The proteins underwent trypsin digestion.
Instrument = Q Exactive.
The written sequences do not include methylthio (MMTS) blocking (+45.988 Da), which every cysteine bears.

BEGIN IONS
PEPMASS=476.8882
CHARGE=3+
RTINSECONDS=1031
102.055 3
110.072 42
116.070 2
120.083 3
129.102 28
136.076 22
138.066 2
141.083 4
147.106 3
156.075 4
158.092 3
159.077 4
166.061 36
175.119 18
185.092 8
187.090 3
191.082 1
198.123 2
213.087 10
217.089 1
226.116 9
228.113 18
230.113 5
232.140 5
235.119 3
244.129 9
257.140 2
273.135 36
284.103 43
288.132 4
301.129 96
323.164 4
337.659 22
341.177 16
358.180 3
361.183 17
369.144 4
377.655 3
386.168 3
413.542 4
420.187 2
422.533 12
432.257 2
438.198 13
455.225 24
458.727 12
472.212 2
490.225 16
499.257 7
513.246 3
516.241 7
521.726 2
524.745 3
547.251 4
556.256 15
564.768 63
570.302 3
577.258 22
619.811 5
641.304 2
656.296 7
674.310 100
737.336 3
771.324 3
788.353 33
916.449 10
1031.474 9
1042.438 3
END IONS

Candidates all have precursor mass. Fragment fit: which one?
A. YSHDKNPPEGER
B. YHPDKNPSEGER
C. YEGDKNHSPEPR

B, namely YHPDKNPSEGER. The b and y ions that match come to 3 for A, 14 for B and 1 for C.

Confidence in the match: high
Fragment ions: 674.310 y6, 301.129 b2, 564.768 y10^2, 110.072 immonium H, 273.135 a2, 788.353 y7, 455.225 int PDKN, 136.076 immonium Y, 577.258 y5, 337.659 y6^2, 175.119 y1, 361.183 y3, 490.225 y4, 556.256 y10-NH3^2, 422.533 y11^3, 458.727 y8^2, 213.087 int PD, 916.449 y8, 1031.474 y9, 244.129 int DK, 185.092 int PS, 516.241 y9^2, 656.296 y6-H2O, 386.168 y7-NH3^2, 158.092 y1-NH3, 771.324 y7-NH3, 235.119 int HP, 737.336 b6-H2O, 102.055 immonium E, 641.304 b5, 472.212 y4-H2O